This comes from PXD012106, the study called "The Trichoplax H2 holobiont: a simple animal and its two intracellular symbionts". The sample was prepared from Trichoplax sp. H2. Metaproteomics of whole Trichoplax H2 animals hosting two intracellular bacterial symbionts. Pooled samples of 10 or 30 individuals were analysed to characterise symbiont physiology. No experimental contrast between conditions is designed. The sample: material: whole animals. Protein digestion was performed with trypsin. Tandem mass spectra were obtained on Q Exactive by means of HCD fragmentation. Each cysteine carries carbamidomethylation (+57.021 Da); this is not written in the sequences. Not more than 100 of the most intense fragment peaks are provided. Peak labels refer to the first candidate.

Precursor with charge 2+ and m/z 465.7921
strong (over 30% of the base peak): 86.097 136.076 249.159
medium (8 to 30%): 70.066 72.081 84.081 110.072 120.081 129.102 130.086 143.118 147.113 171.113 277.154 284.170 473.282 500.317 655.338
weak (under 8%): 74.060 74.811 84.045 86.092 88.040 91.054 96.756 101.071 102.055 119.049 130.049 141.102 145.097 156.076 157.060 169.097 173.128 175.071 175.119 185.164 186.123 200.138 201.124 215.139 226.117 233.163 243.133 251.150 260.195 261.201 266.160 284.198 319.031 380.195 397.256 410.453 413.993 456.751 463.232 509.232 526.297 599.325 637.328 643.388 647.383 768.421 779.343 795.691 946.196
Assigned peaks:
147.113 y1
500.317 y4
647.383 y5
171.113 b2
284.198 b3
129.102 y1-H2O
130.086 y1-NH3
143.118 a2
70.066 Imm-P
72.081 Imm-V
84.045 Imm-Q-NH3
84.081 Imm-K-NH3
86.097 Imm-L/I
101.071 Imm-Q
120.081 Imm-F
Proposed peptide: AVLFPQKK
Certainty: good
Formula: C45H75N11O10
Calculated mass: 929.5698 Da
Precursor mass error: -0.2 ppm
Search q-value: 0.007
Protein: Uncharacterized protein (TRIADDRAFT_49916, B3RPW9)
Protein positions: 175-182
Order taken from the database: A1-V2, P5-K7